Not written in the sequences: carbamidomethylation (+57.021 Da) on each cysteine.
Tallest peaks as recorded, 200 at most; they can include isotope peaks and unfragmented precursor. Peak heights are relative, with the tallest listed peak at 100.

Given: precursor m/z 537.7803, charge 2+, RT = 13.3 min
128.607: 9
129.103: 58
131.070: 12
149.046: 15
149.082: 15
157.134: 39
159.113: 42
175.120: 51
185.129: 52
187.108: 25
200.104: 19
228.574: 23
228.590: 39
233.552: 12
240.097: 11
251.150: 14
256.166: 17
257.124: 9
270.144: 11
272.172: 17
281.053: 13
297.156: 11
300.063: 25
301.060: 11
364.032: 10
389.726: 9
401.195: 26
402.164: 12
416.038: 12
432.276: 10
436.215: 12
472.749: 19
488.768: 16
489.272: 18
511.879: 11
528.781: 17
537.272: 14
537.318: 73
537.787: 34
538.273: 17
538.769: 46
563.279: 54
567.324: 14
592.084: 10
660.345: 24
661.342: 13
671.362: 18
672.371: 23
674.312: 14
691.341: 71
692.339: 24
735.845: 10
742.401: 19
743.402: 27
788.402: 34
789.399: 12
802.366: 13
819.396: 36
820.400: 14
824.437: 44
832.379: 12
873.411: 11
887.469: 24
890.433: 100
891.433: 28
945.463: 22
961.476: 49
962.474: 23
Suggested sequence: IAAQQSETAR, probability 0.99
Elemental formula: C43H75N15O17
Matched intensity: 40%
Organism: Homo sapiens
Order not fixed by the main ion series: S6-A9
Peaks accounted for: 175.120 y1, 563.279 y5, 691.341 y6, 819.396 y7, 890.433 y8, 961.476 y9, 185.129 b2, 256.166 b3, 674.312 y6-NH3, 802.366 y7-NH3, 401.195 y7-H2O++, 873.411 y8-NH3, 157.134 a2, 528.781 parent-H2O++, 200.104 int AQ, 257.124 int QQ, 692.339 y6 13C, 820.400 y7 13C, 891.433 y8 13C, 962.474 y9 13C

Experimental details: Sample organism: Homo sapiens. Recorded for this sample: material: stress granule immunoprecipitate; genotype: FUS wild type; treatment: anti-GFP pull-down (GFP-G3BP1); stress: sodium arsenite 0.5 mM. The protease used was trypsin. Precursors were fragmented using HCD; instrument: Orbitrap Exploris 480.